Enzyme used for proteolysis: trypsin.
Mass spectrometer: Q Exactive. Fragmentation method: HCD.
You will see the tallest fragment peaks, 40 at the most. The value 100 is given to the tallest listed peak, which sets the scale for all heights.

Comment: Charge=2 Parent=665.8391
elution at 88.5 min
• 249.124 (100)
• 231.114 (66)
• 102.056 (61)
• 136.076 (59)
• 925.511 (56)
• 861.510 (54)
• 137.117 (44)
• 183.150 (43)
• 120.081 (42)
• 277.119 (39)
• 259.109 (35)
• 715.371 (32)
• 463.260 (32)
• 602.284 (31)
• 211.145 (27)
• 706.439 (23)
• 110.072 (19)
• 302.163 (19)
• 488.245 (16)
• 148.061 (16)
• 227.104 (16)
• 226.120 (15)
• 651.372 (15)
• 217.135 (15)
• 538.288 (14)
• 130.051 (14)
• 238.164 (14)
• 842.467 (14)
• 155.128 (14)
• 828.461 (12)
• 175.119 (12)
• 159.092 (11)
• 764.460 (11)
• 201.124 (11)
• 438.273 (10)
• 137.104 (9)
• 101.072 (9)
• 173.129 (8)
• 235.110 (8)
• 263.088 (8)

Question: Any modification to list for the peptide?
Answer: Yes, it bears oxidation on M9 and a heavy SILAC label on K10.

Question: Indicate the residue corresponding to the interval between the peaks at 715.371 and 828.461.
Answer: Observed difference: 113.090. Matching residue: leucine or isoleucine (L/I). Residue mass: 113.084.

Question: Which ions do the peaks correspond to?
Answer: y1 (155.128); y2 (302.163); y3 (488.245); y4 (602.284); y5 (715.371); y6 (828.461); y7 (925.511); y7^2 (463.260); b2 (277.119); y1-H2O (137.117); y2-CH4SO (238.164); y4-CH4SO (538.288); y5-CH4SO (651.372); y6-CH4SO (764.460); y7-CH4SO (861.510); b2-H2O (259.109); a1 (102.056); a2 (249.124); internal PL-CO (183.150); internal PL (211.145); internal EP (227.104); internal PLLN (438.273); immonium F (120.081); immonium W (159.092)

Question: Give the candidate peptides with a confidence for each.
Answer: EFEPLLNWM[+15.9949]K[+8.0142]
Posterior probability: 90%
Close rivals: -